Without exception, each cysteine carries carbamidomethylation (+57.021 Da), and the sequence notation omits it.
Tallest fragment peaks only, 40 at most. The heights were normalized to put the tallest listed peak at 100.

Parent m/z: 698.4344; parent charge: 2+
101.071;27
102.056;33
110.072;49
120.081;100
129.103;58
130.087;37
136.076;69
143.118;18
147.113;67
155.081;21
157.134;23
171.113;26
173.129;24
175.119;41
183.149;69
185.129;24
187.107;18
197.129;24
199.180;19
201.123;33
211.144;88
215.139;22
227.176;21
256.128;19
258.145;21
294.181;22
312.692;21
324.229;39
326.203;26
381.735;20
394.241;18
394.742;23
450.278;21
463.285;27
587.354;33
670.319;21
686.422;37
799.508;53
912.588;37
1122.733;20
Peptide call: ATTPLIIVGAQALK
P(correct): 90%
Modified residues: none
Chemical formula: C64H114N16O18
Theoretical neutral mass: 1394.8497 Da
Precursor error: +3.3 ppm
Explained intensity: 33%
Bond coverage: 6 of 13
From protein: NADH-ubiquinone oxidoreductase 75 kDa subunit, mitochondrial (nuo-5, Q9N4Y8)
Protein positions: 473-486
Organism: Caenorhabditis elegans
Precursor neutral mass: 1394.854 Da
Specificity: one end was not made by the enzyme
Order taken from the database: A1-T3, P4-L5, G9-L13
Peak annotations: Imm-Q (101.071); y1-18 (129.103); y1-17 (130.087); y1 (147.113); b2-18 (155.081); b3-18 (256.128); PLI internal (324.229); y6 (587.354); y7 (686.422); y8 (799.508); y9 (912.588); y11 (1122.733)

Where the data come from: Species listed for the study: Caenorhabditis elegans and Homo sapiens. Cleaved with trypsin. Mass spectrometer: Q Exactive HF. Fragmentation method: HCD.